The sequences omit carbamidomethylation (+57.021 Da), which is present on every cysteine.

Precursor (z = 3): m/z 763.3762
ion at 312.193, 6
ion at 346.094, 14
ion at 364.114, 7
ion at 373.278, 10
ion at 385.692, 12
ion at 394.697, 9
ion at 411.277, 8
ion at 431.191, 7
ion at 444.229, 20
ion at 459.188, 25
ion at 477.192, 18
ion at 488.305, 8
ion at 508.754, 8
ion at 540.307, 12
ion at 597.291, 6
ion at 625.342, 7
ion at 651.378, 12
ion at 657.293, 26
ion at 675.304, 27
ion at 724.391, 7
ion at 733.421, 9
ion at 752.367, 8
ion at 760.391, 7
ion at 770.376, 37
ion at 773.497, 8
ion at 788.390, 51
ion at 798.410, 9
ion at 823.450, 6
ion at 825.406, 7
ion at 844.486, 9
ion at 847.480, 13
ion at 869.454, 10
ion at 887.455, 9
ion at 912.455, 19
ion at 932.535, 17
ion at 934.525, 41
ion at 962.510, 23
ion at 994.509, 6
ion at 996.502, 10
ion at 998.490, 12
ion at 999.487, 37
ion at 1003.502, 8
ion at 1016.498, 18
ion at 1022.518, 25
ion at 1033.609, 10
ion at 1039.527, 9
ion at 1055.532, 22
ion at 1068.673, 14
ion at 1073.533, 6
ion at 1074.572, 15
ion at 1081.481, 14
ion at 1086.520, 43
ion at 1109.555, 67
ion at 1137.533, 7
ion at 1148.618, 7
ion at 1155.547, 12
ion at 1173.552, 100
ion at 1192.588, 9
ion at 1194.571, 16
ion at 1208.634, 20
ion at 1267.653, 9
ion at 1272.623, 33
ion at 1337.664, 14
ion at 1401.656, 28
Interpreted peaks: 373.278 (y3+ +LLK); 488.305 (y4+ +D); 651.378 (y5+ +Y); 798.410 (y6+ +M[+15.9949]); 912.455 (y7+ +N); 999.487 (y8+ +S); 1086.520 (y9+ +S); 1173.552 (y10+ +S); 1272.623 (y11+ +V); 1401.656 (y12+ +E); 364.114 (b3+ +M[+15.9949]ES); 675.304 (b6+ +IPT); 788.390 (b7+ +I); 887.455 (b8+ +V); 1016.498 (b9+ +E); 1022.518 (y9-CH4SO+); 1109.555 (y10-CH4SO+); 1155.547 (y10-H2O+); 1337.664 (y12-CH4SO+); 459.188 (b4-H2O+); 657.293 (b6-H2O+); 724.391 (b7-CH4SO+); 770.376 (b7-H2O+); 869.454 (b8-H2O+); 998.490 (b9-H2O+); 760.391 (a7+); 312.193 (internal IPT); 540.307 (internal PTIVE)
Sequences that fit:
- M[+15.9949]ESIPTIVEVSSSNM[+15.9949]YDLLK (99%)
Modified residues: oxidation on M1 and oxidation on M15
Elemental formula: C98H162N22O36S2
Calculated monoisotopic mass: 2287.0964 Da
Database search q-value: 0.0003
Order not fixed by the main ion series: M1-S3, I4-T6, L18-K20

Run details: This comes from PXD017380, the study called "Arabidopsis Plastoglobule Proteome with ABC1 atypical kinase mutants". The sample comes from Arabidopsis thaliana. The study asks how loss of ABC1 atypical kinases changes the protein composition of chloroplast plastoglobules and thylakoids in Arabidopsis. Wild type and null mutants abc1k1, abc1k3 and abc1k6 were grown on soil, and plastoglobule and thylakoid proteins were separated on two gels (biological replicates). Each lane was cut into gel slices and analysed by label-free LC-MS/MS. Sample details: strain: Col-0; time: 2.5 weeks growth; medium: soil, 16 hour photoperiod. Proteolysis: trypsin. For these measurements the instrument was Q Exactive.